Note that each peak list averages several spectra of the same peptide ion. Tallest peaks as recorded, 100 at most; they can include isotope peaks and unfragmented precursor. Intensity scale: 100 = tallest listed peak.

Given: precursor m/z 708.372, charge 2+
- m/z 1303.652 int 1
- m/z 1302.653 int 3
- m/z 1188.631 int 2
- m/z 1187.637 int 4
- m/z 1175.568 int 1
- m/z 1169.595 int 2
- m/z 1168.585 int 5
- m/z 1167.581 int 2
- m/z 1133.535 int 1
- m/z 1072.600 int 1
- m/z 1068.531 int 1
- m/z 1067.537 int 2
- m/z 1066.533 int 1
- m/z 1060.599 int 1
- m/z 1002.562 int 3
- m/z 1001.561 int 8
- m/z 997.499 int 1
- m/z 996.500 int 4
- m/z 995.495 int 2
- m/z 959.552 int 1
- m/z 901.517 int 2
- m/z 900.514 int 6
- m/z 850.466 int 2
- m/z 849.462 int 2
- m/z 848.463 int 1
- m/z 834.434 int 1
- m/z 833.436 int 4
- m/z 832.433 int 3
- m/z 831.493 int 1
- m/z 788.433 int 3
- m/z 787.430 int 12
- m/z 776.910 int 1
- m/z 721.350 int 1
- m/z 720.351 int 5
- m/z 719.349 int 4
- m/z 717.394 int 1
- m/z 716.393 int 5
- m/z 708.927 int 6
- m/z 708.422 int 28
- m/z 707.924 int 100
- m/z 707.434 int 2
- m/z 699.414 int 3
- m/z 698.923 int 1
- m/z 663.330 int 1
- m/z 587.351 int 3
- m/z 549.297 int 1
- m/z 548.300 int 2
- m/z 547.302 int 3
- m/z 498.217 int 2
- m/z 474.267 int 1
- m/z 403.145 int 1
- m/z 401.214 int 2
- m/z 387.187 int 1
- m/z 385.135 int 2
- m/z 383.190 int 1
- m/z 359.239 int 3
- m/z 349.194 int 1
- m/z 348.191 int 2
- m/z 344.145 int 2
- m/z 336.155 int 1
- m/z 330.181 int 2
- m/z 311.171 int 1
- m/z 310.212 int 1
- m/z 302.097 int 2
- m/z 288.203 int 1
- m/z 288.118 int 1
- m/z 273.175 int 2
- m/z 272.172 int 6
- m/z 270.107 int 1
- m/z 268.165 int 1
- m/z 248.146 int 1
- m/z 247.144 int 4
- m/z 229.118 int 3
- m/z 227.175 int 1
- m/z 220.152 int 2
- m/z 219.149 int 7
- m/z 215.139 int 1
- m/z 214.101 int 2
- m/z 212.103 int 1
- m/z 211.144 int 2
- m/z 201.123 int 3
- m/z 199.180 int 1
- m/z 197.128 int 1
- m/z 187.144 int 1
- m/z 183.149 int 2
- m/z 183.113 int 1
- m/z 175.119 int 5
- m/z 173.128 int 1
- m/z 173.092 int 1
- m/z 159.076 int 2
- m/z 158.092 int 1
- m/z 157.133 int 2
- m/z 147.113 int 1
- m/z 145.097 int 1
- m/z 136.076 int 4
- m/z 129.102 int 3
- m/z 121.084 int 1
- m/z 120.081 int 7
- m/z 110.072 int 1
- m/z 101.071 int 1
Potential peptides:
1) IDN[+0.9840]ATLAELDALR (confidence 0.99)
Mods: deamidation on N3
Theoretical neutral mass: 1414.7304 Da
Explained intensity: 21%
Protein: Gamma-glutamylcyclotransferase family protein YtfP (ytfP, P0AE48)
Position in protein: 58-70
Identified fragments:
787.43 y7
1001.56 y9
900.51 y8
175.12 y1
716.39 y6
201.12 a2
1002.56 y9 13C
788.43 y7 13C
229.12 b2
587.35 y5
359.24 y3
1302.65 y12
344.15 b3
901.52 y8 13C
498.22 b5-H2O
302.10 int(DN[+0.9840]A)
1072.60 y10
1303.65 y12 13C
474.27 y4
288.12 int(N[+0.9840]AT)
270.11 int(N[+0.9840]AT-H2O)
717.39 y6 13C
403.15 int(DN[+0.9840]AT)
288.20 y2
158.09 y1-NH3

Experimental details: Species: Escherichia coli. Tandem mass spectra were obtained by HCD.